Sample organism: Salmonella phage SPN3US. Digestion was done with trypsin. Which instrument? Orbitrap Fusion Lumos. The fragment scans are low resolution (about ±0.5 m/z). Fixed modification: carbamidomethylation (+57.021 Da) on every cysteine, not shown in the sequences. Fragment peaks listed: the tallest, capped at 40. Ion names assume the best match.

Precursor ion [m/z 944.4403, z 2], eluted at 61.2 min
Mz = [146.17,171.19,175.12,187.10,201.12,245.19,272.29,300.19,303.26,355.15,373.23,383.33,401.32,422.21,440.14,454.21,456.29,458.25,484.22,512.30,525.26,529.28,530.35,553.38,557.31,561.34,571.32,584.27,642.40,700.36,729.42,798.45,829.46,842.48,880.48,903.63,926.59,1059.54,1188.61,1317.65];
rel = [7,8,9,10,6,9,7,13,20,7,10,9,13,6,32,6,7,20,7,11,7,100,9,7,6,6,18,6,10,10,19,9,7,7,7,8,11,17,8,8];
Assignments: 171.19 -> b2, 175.12 -> y1, 272.29 -> a3, 300.19 -> b3, 303.26 -> y2, 373.23 -> a4, 383.33 -> b4-18, 401.32 -> b4, 440.14 -> b5-18, 458.25 -> b5, 512.30 -> y4-17, 529.28 -> y4, 553.38 -> b6-18, 571.32 -> b6, 642.40 -> y5, 700.36 -> b7, 729.42 -> y6, 829.46 -> b8, 842.48 -> y7, 1059.54 -> y9, 1188.61 -> y10, 1317.65 -> y11
Possible identities:
1. [+26.0157]-SGETGIEEGCLSIPEQR: 0.85
2. other: 0.15
Calculated monoisotopic mass: 1886.8680 Da
Precursor mass error: -1.0 ppm
Intensity explained: 73%
Bond coverage: 13 of 16
Precursor neutral mass: 1886.866 Da
Order not shown by the fragments: S1-G2, G9-C10, P14-E15